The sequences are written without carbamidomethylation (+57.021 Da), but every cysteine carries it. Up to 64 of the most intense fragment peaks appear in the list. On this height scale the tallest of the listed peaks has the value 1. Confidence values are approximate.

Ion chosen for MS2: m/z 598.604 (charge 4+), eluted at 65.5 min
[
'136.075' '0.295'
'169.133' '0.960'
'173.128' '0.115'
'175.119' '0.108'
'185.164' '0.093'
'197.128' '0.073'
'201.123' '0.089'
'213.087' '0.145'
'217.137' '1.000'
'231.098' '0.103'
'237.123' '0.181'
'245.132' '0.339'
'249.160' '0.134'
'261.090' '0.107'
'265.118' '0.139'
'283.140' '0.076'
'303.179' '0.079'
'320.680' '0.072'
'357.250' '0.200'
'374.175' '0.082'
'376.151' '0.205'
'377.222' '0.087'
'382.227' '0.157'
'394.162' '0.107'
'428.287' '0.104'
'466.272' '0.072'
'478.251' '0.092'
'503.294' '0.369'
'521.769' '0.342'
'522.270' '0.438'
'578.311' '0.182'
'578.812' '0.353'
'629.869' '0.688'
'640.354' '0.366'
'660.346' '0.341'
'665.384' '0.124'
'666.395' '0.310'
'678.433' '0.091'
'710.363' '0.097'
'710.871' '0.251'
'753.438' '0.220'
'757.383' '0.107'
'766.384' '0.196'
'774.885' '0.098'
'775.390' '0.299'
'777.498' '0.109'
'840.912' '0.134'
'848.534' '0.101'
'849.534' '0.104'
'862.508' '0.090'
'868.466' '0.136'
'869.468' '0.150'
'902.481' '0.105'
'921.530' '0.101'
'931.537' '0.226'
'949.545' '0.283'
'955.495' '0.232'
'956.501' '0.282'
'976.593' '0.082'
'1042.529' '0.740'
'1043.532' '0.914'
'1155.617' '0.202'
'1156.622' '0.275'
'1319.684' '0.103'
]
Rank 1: LVERPAPVSLAPGQQAVLHAPIK, 99%
Molecular formula: C109H183N31O29; Matched intensity: 20%; Bonds covered: 12 of 22; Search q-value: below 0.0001; Stretches of unproven order: L1-A6, P12-Q14, L18-H19, P21-K23
Peak annotations: 185.164 a2 | 357.250 y3 | 382.227 b7 2+ | 428.287 y4 | 466.272 b9-H2O 2+ | 629.869 y12 2+ | 665.384 y13 2+ | 666.395 b6 | 678.433 y6 | 777.498 y7 | 848.534 y8 | 849.534 y8 isotope | 862.508 b8 | 931.537 b9-H2O | 949.545 b9 | 976.593 y9
Probable second peptide in the scan: LMETYISSDIHSIQR, charge 3, m/z 598.30; its peaks: 175.119 y1 | 245.132 b2 | 303.179 y2 | 374.175 b3 | 503.294 y4 | 640.354 y5 | 753.438 y6 | 868.466 y7 | 955.495 y8 | 1042.529 y9 | 1155.617 y10

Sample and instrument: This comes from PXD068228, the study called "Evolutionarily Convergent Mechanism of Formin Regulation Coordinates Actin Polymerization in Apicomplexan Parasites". Sample source (organism): Toxoplasma gondii ME49. Recorded for this sample: strain: ME49; extract: in-gel tryptic digest. Protease: trypsin. For these measurements the instrument was Orbitrap Eclipse.